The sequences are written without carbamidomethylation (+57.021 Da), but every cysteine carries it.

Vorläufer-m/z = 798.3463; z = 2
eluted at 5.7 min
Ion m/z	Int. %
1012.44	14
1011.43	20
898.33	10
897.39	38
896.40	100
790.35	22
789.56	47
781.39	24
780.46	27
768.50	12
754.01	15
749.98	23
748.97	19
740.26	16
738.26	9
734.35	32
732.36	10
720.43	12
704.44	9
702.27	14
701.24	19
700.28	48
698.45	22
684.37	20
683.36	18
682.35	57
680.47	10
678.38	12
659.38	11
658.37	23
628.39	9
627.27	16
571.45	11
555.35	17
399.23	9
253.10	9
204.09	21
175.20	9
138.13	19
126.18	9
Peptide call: VTSCHDPGDVEHSR [secure, 99%]
Mods: only the fixed ones
Formula: C63H98N22O25S
Calculated monoisotopic mass: 1594.6794 Da
Precursor error: -0.9 ppm
Intensity explained: 53%
Backbone bonds with an ion: 7 of 13
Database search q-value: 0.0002
Protein's organism: Homo sapiens
Measured neutral mass: 1594.678 Da
Peak identities: 175.20: y1 | 399.23: y3 | 627.27: y5 | 628.39: y5 isotope | 682.35: b6-H2O | 683.36: b6-H2O isotope | 698.45: y12++ | 700.28: b6 | 701.24: b6 isotope | 748.97: y13++ | 789.56: precursor-H2O++ | 896.40: y8 | 897.39: y8 isotope | 1011.43: y9 | 1012.44: y9 isotope

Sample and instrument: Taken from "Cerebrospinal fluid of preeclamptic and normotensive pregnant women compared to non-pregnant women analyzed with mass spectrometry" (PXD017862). Taxonomy: Homo sapiens. Sample details: material: cerebrospinal fluid. Peptides were generated by digestion with trypsin. Acquisition instrument: Orbitrap Fusion Lumos. MS2 resolution: low (0.5 m/z tolerance).